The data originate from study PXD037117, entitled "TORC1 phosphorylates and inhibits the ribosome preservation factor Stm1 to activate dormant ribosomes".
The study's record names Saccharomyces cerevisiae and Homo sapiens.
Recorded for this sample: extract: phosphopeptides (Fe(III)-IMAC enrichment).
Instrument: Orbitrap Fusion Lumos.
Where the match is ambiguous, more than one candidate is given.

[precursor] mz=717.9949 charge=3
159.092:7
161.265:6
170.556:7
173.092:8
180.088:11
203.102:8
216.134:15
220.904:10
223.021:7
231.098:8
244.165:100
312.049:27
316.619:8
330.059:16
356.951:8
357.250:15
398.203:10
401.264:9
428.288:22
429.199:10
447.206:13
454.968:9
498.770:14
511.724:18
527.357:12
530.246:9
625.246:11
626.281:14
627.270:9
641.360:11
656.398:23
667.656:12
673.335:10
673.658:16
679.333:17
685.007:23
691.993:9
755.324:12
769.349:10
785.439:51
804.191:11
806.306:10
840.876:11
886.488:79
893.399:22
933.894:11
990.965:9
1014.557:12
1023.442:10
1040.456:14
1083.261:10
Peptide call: EAS(ph)KPDVSDEQTEEVALPK
Estimated confidence: moderate
Competing matches: EASKPDVS(ph)DEQTEEVALPK, very low
Positional isomers that this scan does not fully resolve.
Neutral mass: 2150.963 Da
Ions assigned, taking the likeliest candidate: 173.09 [a(2)], 203.10 [internal TE-CO], 231.10 [internal TE], 244.17 [y(2)], 357.25 [y(3)], 398.20 [b(4)-H3PO4], 428.29 [y(4)], 429.20 [internal EEVA], 498.77 [y(9)-H2O²⁺], 527.36 [y(5)], 656.40 [y(6)], 673.34 [y(12)²⁺], 785.44 [y(7)], 886.49 [y(8)], 1014.56 [y(9)], 1040.46 [b(10)-H3PO4]